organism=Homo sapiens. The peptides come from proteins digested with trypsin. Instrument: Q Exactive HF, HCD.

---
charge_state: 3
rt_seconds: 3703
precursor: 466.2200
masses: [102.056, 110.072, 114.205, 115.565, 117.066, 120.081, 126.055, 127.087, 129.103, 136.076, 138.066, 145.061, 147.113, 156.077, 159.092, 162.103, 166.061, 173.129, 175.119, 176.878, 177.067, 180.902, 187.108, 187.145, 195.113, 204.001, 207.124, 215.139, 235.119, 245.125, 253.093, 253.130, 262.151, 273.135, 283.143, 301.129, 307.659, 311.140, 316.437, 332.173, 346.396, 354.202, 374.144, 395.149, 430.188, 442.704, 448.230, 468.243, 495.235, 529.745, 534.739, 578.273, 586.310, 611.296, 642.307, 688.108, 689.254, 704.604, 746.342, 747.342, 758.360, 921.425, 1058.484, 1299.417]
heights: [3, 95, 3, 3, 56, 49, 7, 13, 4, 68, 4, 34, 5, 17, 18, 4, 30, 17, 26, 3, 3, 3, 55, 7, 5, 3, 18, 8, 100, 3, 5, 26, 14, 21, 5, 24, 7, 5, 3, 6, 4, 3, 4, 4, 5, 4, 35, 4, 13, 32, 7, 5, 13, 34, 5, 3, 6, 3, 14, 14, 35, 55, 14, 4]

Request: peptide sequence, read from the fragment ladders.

Neutral precursor mass: 1395.638 Da, from m/z 466.2200 at charge 3+.

The y series goes from the C-terminus, and its starting value is water plus a proton (19.018):
y1 175.119: +156.101 = R
y2 262.151: +87.032 = S
y3 448.230: +186.079 = W
y4 611.296: +163.066 = Y
y5 758.360: +147.064 = F
y6 921.425: +163.065 = Y
y7 1058.484: +137.059 = H
Final y -> MH+: 338.16 = a stretch of undetermined residues

From these steps alone: <gap 338.16>HYFYWSR.

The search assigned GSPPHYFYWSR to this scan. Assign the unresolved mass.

GSPP weighs 338.159, for the gap of 338.16.
Whole peptide: calculated 1395.636 Da, measured 1395.638.

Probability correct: 99%
Matched peaks: 235.119 int PH, 110.072 imm(H), 136.076 imm(Y), 117.066 a2, 921.425 y6, 120.081 imm(F), 448.230 y3, 758.360 y5, 611.296 y4, 145.061 b2, 529.745 y7^2+, 175.119 y1, 301.129 int HY, 273.135 int HY-CO, 207.124 int PH-CO, 159.092 imm(W), 262.151 y2, 1058.484 y7, 495.235 int PPHY, 332.173 int PPH, 195.113 int PP, 642.307 int PPHYF, 578.273 y8^2+, 311.140 b6-H2O^2+, 245.125 y2-NH3